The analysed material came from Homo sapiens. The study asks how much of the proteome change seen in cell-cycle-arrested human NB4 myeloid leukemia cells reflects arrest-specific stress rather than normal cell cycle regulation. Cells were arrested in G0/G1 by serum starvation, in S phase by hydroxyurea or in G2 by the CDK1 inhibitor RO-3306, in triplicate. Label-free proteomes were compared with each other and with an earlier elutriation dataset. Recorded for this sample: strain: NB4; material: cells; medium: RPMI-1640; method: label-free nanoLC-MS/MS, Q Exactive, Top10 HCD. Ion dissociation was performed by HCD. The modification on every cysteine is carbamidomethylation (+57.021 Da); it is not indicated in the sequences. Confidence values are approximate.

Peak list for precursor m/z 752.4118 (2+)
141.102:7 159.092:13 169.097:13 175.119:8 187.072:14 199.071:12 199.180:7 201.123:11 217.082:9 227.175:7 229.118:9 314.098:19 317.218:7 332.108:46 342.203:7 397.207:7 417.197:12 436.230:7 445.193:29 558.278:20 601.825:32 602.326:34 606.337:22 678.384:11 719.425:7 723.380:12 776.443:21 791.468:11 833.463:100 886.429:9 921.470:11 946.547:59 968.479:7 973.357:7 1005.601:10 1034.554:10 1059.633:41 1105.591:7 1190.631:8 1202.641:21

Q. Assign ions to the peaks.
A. 175.12 y1+ +R; 436.23 y4+ +FGG; 606.34 y6+ +GL; 719.43 y7+ +L; 776.44 y8+ +G; 833.46 y9+ +G; 946.55 y10+ +L; 1059.63 y11+ +L; 217.08 b2+ +DT; 332.11 b3+ +D; 445.19 b4+ +I; 558.28 b5+ +L; 199.07 b2-H2O+; 314.10 b3-H2O+; 417.20 a4+; 199.18 internal IL-CO; 201.12 internal DI-CO; 227.18 internal IL; 229.12 internal DI; 342.20 internal DIL

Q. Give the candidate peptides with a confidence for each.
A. DTDILLGGLGLFGGR
Confidence: 99%
Also possible: -

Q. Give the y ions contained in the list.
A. y1, y4, y6, y7, y8, y9, y10 and y11.

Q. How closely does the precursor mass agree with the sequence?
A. Theoretical m/z 752.4119; mass error -0.2 ppm.